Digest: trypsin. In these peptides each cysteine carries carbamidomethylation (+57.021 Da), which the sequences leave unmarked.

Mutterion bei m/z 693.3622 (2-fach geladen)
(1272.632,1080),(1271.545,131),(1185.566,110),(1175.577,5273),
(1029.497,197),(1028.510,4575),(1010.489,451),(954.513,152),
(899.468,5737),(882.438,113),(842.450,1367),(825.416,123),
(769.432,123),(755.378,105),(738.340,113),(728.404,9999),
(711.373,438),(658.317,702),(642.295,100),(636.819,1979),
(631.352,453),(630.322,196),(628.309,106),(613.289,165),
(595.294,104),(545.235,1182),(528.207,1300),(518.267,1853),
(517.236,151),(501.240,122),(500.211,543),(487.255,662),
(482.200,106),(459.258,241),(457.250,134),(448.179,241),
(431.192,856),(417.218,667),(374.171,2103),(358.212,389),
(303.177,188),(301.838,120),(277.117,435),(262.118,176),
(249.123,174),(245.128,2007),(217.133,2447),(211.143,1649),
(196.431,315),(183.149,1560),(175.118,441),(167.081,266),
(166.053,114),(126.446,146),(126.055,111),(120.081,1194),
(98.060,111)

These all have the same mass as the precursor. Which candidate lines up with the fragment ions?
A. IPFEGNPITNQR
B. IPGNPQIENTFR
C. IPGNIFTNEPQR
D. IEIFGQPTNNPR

Option A: IPFEGNPITNQR. Matches (b and y ions) = 17 for A, 5 for B, 6 for C and 3 for D.

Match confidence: very high
Fragment matches:
ion	m/z
immonium F	120.081
y1	175.118
a2	183.149
b2	211.143
internal PF-28	217.133
internal PF	245.128
internal FE-28	249.123
internal FE	277.117
y2	303.177
b3	358.212
internal PFE	374.171
y3	417.218
internal PFEG	431.192
internal FEGN	448.179
a4	459.258
b4	487.255
y4-17	501.240
y4	518.267
internal PFEGN	545.235
y11-17(2+)	628.309
a6	630.322
y5	631.352
y11(2+)	636.819
b6	658.317
y6-17	711.373
y6	728.404
b7-17	738.340
b7	755.378
y7-17	825.416
y7	842.450
y8-17	882.438
y8	899.468
y9	1028.510
y10	1175.577
y11	1272.632